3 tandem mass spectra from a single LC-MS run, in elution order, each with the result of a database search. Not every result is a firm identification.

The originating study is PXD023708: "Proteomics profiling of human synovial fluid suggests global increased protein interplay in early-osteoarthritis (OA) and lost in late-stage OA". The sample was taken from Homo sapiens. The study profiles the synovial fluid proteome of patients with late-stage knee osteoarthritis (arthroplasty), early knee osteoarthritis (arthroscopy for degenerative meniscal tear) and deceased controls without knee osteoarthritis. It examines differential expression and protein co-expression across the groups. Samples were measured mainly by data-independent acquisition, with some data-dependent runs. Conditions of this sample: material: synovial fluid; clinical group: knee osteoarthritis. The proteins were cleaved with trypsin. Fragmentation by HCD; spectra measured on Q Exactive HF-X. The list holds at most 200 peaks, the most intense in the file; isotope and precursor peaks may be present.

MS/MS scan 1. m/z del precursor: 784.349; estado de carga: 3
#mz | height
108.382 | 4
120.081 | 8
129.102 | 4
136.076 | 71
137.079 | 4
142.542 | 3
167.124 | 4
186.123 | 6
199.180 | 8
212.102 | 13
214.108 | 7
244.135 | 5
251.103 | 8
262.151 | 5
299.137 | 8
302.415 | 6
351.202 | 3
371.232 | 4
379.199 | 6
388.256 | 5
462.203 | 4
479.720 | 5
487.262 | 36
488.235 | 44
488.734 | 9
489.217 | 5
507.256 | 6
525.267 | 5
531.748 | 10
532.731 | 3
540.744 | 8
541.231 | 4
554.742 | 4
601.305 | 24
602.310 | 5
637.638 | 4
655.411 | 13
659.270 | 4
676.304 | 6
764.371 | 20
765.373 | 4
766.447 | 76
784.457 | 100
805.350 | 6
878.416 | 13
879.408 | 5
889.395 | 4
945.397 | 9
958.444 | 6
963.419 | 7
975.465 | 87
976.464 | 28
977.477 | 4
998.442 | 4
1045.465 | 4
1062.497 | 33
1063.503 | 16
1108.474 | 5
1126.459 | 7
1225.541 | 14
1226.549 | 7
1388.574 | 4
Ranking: {"FNK(cm)NNEGTYYSPNYNPQSR": "70%"}
Matched peaks: 262.151: y2 | 487.262: y4 | 244.135: y4^2 | 601.305: y5 | 764.371: y6 | 878.416: y7 | 975.465: y8 | 488.235: y8^2 | 1062.497: y9 | 531.748: y9^2 | 676.304: b5 | 805.350: b6 | 963.419: b8 | 958.444: y8-NH3 | 479.720: y8-NH3^2 | 659.270: b5-NH3 | 945.397: b8-H2O | 1108.474: b9-H2O | 554.742: b9-H2O^2 | 212.102: PN internal | 251.103: YS internal | 299.137: SPN internal | 120.081: Imm-F | 136.076: Imm-Y | 137.079: Imm-Y+i | 488.734: y8^2+i | 602.310: y5+i | 765.373: y6+i | 976.464: y8+i | 1063.503: y9+i

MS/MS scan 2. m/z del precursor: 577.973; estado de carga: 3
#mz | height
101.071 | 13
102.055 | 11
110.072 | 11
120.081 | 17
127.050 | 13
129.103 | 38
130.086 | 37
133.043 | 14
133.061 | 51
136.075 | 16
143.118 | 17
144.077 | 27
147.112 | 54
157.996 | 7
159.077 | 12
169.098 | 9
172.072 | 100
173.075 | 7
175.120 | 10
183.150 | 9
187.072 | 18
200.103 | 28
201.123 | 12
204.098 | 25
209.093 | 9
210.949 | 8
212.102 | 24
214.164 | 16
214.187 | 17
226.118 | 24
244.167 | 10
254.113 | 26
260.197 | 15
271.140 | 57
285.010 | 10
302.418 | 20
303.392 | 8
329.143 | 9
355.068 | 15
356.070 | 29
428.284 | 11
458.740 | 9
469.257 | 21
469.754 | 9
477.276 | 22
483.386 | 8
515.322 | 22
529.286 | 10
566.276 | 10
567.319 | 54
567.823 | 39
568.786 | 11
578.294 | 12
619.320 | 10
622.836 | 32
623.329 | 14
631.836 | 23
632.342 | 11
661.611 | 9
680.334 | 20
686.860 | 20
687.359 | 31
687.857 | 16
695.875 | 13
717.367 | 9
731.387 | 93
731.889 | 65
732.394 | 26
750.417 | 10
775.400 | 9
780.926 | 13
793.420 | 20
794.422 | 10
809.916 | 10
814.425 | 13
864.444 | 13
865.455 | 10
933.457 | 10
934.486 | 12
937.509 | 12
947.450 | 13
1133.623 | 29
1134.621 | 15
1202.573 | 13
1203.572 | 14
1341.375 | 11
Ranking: {"NGVAQEPVHLD(cam)SPAIK": "45%", "NGVAQEPVH(cam)LDSPAIK": "30%"}
Matched peaks for the first candidate: 147.112: y1 | 260.197: y2 | 428.284: y4 | 515.322: y5 | 687.359: y6 | 937.509: y8 | 469.257: y8^2 | 1133.623: y10 | 567.319: y10^2 | 631.836: y11^2 | 695.875: y12^2 | 731.387: y13^2 | 780.926: y14^2 | 172.072: b2 | 271.140: b3 | 129.103: y1-H2O | 130.086: y1-NH3 | 622.836: y11-H2O^2 | 623.329: y11-NH3^2 | 686.860: y12-H2O^2 | 254.113: b3-NH3 | 144.077: a2 | 169.098: PA internal | 200.103: AQ internal | 329.143: AQE internal | 619.320: PVHLD(cam) internal | 101.071: Imm-Q | 102.055: Imm-E | 110.072: Imm-H | 173.075: b2+i | 469.754: y8^2+i | 567.823: y10^2+i | 632.342: y11^2+i | 731.889: y13^2+i | 732.394: y13^2+2i | 1134.621: y10+i

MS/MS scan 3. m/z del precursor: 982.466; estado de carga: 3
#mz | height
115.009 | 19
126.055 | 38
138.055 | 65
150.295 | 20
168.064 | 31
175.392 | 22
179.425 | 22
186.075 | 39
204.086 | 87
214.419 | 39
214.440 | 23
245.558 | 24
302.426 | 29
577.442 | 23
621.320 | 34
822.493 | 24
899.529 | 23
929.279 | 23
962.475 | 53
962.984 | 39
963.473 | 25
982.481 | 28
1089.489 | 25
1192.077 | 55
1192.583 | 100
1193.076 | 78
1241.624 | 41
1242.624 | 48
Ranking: {"TSESGTPSSSTPQENTISGYSLLTC(cam)K(cam)R": "35%"}
Matched peaks: 621.320: y4 | 1241.624: y10 | 962.475: y16^2 | 1192.077: y21^2 | 1242.624: y22^2 | 962.984: y16^2+i | 1192.583: y21^2+i | 1193.076: y21^2+2i